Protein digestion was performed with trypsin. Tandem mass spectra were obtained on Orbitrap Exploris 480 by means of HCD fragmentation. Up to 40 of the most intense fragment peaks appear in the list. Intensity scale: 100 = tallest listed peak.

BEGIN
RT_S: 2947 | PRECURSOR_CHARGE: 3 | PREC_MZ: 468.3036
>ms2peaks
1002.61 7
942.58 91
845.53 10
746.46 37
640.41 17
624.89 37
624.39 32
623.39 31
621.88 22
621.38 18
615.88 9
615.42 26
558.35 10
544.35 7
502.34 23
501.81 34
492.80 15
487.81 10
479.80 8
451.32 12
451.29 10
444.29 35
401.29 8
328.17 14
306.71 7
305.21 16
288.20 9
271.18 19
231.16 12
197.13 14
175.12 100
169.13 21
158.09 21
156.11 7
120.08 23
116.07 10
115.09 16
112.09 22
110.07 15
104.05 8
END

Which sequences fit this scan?
#1 [TMTpro]-RPVMLTLLR	99%

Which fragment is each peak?
y1	175.12
y2	288.20
y3	401.29
y4	502.34
y5	615.42
y6	746.46
y7	845.53
y8	942.58
b1++	231.16
b5++	451.29
b6	1002.61
b6++	501.81
b7++	558.35
y1-NH3	158.09
y2-NH3	271.18
b3-NH3	640.41
b6-H2O++	492.80
int PV-CO	169.13
int PV	197.13
int PVM	328.17
immonium M	104.05
immonium R-NH3	112.09
tag ion	305.21

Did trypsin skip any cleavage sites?
Missed cleavages: none.

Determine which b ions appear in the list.
b1, b5, b6 and b7.

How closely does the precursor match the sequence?
The m/z calculates to 468.3011, so the error is +5.3 ppm.